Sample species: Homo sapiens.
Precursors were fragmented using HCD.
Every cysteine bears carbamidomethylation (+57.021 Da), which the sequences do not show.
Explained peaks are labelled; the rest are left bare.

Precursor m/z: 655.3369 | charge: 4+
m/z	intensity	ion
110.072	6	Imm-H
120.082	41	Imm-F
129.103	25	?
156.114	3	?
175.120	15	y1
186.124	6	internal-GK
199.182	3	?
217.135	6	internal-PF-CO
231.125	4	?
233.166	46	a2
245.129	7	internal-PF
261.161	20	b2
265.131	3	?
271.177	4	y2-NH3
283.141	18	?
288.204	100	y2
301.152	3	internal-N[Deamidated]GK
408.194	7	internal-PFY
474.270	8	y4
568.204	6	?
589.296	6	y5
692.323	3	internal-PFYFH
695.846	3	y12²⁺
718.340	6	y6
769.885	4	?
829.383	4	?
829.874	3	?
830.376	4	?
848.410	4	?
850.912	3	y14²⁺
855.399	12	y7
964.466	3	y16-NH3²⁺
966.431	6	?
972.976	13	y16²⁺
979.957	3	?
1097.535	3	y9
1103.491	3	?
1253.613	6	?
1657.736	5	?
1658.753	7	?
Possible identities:
  FLIN[Deamidated]GKPFYFHGVNKHEDADIR (98%)
Modified residues: deamidation on N4; Chemical formula: C122H176N32O33; Precursor mass error: +4.1 ppm; Share of listed intensity explained: 75%; Cleavages seen: 11 of 21; Protein match: Beta-glucuronidase (GUSB, P08236); Residues: 336-357